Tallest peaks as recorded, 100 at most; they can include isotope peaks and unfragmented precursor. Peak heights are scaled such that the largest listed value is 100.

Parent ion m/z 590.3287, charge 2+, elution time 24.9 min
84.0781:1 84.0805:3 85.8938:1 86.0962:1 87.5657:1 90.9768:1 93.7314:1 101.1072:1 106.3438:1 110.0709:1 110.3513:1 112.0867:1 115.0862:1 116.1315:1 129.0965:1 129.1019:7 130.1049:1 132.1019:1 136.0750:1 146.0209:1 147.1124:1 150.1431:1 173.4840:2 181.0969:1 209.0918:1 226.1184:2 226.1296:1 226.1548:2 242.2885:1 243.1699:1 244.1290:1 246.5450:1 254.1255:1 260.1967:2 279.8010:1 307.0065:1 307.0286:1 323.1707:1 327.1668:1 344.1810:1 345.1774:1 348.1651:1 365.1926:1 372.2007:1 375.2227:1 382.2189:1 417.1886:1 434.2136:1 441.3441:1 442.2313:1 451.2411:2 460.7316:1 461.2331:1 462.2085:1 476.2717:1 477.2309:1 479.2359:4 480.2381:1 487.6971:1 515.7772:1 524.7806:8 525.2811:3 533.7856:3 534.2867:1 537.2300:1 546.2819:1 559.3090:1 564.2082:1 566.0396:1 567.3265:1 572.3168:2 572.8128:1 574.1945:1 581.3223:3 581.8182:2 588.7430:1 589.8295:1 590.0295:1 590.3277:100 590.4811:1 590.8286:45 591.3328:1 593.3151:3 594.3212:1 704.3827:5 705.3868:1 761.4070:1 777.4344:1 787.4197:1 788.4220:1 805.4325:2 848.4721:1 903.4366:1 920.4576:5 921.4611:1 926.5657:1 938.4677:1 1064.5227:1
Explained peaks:
590.3277,precursor^2
590.8286,precursor^2 13C
524.7806,b_9^2
920.4576,b_8
704.3827,b_6
479.2359,b_4
581.3223,precursor-H2O^2
525.2811,b_9^2 13C
84.0805,Imm-K-NH3
260.1967,y_2
451.2411,a_4
226.1548,internal PK
805.4325,b_7
365.1926,b_3
921.4611,b_8 13C
460.7316,b_8^2
209.0918,b_2
375.2227,y_3
787.4197,b_7-H2O
461.2331,b_8^2 13C
705.3868,b_6 13C
777.4344,a_7
476.2717,y_4
480.2381,b_4 13C
244.1290,internal DK
181.0969,a_2
327.1668,internal KTD-H2O
515.7772,b_9-H2O^2
462.2085,b_4-NH3
345.1774,internal KTD
442.2313,internal PKTD
344.1810,b_6-NH3^2
903.4366,b_8-NH3
348.1651,b_3-NH3
591.3328,precursor^2 13C2
788.4220,b_7-H2O 13C
86.0962,Imm-L/I
243.1699,y_2-NH3
132.1019,y_1
112.0867,Imm-R-NH3
101.1072,Imm-K
Proposed sequence: (pyro)-QPRNPKTDKL
Confidence: firm, 99%
Calculated mass: 1178.6408 Da
Bonds covered: 7 of 9
Source protein: Sodium/potassium-transporting ATPase subunit alpha-1 (ATP1A1, P05023)
Residues: 835-844

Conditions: Organism of origin: Homo sapiens. Sample details: run type: fraction series; strain: SK-N-MC expressing HLA-A*02:01; material: cells; health: Ewing sarcoma; treatment: interferon gamma; dose: 100 IU/mL; time: 24 h; extract: HLA class I peptides (bb7.2 immunoprecipitation); fraction: 10. Digestion: none; peptides measured without protease treatment. For these measurements the instrument was Orbitrap Fusion and fragmentation was done by HCD.